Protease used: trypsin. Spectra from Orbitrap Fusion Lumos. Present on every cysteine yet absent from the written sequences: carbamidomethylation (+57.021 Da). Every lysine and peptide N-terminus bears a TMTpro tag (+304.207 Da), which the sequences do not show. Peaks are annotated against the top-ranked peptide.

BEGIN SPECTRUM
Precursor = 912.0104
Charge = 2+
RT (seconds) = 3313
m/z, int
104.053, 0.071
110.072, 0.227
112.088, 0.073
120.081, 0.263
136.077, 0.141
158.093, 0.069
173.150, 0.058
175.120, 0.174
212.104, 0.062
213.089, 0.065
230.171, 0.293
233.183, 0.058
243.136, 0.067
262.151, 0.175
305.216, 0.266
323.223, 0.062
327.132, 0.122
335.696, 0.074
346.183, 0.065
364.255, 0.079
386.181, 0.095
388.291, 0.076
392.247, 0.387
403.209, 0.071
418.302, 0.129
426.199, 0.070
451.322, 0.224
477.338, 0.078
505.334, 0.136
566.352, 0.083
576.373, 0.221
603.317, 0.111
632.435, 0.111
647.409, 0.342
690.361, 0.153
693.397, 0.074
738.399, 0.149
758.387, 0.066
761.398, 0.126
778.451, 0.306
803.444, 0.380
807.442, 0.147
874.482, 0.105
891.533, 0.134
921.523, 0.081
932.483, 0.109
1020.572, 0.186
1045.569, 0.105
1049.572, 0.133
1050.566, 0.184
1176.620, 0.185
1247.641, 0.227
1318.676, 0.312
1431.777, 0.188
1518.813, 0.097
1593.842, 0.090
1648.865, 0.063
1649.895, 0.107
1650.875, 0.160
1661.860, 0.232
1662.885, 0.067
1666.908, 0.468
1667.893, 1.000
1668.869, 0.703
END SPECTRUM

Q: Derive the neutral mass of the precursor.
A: 1822.006 Da, found by subtracting 1.00728 from the m/z and multiplying the difference by 2.

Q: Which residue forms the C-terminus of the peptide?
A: Arginine [R].

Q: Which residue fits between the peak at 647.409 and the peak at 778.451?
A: The residue matching the gap of 131.042 is methionine (M), residue mass 131.040.

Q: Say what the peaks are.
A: 175.120 y1, 346.183 y4, 403.209 y5, 603.317 y7, 690.361 y8, 803.444 y9, 932.483 y10, 1045.569 y11, 1176.620 y12, 1247.641 y13, 1318.676 y14, 1431.777 y15, 392.247 b1, 505.334 b2, 576.373 b3, 647.409 b4, 778.451 b5, 891.533 b6, 1020.572 b7, 1648.865 b15, 158.093 y1-NH3, 386.181 y5-NH3, 364.255 a1, 477.338 a2, 104.053 immonium M, 112.088 immonium R-NH3, 305.216 cleaved tag

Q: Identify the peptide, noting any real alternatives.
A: {"SIAAMLELSSIGGGGR": "almost certain, 99%"}

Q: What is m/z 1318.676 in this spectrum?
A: m/z 1318.676 corresponds to y14, i.e. the last 14 residues (AAMLELSSIGGGGR), charge 1+.

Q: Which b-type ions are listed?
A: b1, b2, b3, b4, b5, b6, b7 and b15.

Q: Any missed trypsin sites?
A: It has none.

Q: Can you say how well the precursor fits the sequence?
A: With a calculated m/z of 912.0044, the error comes to +6.5 ppm.